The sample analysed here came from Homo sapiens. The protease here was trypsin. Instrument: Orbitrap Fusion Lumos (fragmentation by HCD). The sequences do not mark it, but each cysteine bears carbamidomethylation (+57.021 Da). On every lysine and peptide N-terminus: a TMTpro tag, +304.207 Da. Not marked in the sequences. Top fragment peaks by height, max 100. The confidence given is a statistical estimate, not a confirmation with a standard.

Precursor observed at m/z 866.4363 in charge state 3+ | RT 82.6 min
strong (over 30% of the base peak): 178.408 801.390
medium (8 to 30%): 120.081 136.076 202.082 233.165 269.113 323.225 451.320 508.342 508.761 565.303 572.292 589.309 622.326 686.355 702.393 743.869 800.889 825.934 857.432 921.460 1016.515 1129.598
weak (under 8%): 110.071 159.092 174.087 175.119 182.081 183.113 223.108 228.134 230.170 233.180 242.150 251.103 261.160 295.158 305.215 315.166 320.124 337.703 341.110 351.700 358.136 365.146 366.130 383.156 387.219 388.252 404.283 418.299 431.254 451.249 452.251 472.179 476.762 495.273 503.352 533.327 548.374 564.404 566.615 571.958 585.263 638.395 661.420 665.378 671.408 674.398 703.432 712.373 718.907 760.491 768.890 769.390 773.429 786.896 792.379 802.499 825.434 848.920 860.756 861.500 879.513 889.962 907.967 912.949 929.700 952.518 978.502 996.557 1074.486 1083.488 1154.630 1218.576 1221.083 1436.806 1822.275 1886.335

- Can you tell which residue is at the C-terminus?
  That is tyrosine (Y).

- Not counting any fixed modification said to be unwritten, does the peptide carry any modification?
  Modified: yes (oxidation on M1).

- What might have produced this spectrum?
  - M(ox)HIAQDINQDNLQLFLNSY (prob. 99%)

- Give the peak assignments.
  110.07 = immonium H; 120.08 = immonium F; 136.08 = immonium Y; 182.08 = y1; 251.10 = y2-H2O; 269.11 = y2; 295.16 = b2^2+; 305.22 = tag ion; 315.17 = int LNS; 351.70 = b3^2+; 358.14 = int NQD; 365.15 = y3-H2O; 366.13 = y3-NH3; 383.16 = y3; 387.22 = b4^2+; 451.25 = b5^2+; 452.25 = b1; 472.18 = int NQDN; 508.76 = b6^2+; 565.30 = b7^2+; 589.31 = b2; 622.33 = b8^2+; 638.40 = b3-CH4SO; 674.40 = a3; 686.36 = b9^2+; 702.39 = b3; 743.87 = b10^2+; 773.43 = b4; 792.38 = b11-NH3^2+; 800.89 = b11^2+; 801.39 = b11^2+ isotope; 848.92 = b12-NH3^2+; 857.43 = b12^2+; 860.76 = precursor-NH3^3+; 912.95 = b13-NH3^2+; 921.46 = b13^2+; 952.52 = b6-CH4SO; 1016.52 = b6; 1129.60 = b7

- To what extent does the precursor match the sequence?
  The mass error is -1.8 ppm, as the calculated m/z is 866.4378.

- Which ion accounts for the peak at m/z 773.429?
  The ion b4 accounts for m/z 773.429: the first 4 residues (MHIA), charge 1+.

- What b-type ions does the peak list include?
  b1, b2, b3, b4, b5, b6, b7, b8, b9, b10, b11, b12 and b13.